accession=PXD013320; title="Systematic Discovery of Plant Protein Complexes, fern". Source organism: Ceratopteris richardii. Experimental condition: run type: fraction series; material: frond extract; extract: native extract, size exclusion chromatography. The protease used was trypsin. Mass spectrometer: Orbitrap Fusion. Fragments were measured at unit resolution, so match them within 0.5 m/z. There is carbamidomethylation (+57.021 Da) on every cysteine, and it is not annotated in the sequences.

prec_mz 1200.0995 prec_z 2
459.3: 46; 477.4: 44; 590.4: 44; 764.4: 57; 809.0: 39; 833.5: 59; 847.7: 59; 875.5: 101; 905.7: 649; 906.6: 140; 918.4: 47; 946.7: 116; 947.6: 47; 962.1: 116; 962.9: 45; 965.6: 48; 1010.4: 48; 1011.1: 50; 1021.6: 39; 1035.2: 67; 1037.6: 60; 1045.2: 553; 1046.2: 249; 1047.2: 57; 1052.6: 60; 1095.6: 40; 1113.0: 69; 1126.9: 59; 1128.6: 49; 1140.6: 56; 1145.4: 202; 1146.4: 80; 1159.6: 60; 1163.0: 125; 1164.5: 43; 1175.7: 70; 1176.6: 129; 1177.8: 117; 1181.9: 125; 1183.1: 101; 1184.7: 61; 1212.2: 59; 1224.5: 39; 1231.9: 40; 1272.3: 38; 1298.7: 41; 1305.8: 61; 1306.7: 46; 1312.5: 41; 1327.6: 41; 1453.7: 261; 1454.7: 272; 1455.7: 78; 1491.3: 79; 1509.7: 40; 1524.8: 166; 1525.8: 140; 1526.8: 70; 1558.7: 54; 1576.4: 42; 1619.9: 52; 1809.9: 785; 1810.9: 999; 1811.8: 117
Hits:
1) SLLYIPGMAPFNAEELYSANAK, 0.60
Measured neutral mass: 2398.184 Da
Peak annotations: 459.3 [b(4)-H2O], 477.4 [b(4)], 590.4 [b(5)], 875.5 [b(8)], 905.7 [y(17)(2+)], 946.7 [b(9)], 947.6 [b(9) iso1], 962.1 [y(18)(2+)], 1095.6 [y(10)], 1453.7 [y(13)], 1454.7 [y(13) iso1], 1524.8 [y(14)], 1525.8 [y(14) iso1], 1809.9 [y(17)], 1810.9 [y(17) iso1]